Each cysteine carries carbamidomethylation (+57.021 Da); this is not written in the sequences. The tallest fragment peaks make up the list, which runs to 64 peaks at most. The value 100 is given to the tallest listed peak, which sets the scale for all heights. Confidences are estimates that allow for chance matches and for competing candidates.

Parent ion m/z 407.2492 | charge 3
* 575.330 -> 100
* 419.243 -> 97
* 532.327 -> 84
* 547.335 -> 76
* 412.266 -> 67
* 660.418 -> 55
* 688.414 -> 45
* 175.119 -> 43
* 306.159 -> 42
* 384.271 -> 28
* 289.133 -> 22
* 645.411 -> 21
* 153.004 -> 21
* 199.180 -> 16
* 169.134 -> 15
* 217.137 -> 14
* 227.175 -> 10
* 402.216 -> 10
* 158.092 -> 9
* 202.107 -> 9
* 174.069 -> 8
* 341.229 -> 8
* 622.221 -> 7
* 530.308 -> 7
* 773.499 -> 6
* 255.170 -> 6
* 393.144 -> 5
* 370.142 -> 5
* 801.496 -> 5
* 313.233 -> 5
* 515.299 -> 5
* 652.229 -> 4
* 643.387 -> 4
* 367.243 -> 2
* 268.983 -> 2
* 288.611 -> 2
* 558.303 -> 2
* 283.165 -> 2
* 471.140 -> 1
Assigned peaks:
175.119,y1
306.159,y2
419.243,y3
532.327,y4
645.411,y5
341.229,b3
412.266,b4
575.330,b5
688.414,b6
801.496,b7
158.092,y1-NH3
289.133,y2-NH3
402.216,y3-NH3
515.299,y4-NH3
558.303,b5-NH3
313.233,a3
384.271,a4
547.335,a5
660.418,a6
773.499,a7
199.180,internal LI-CO
227.175,internal LI
Assignment: RLAAYLILMR - 99%
Molecular formula: C56H98N16O12S | Error: -1.1 ppm | Matched intensity: 87% | Bonds covered: 7 of 9 | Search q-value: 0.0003 | Taxon: Salmo salar | Measured neutral mass: 1218.726 Da | Residues whose order the peaks leave open: R1-A3

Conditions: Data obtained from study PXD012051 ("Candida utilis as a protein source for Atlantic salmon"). Source species: Salmo salar. Experimental condition: material: blood plasma. The digesting enzyme was trypsin. The spectra were recorded on Q Exactive.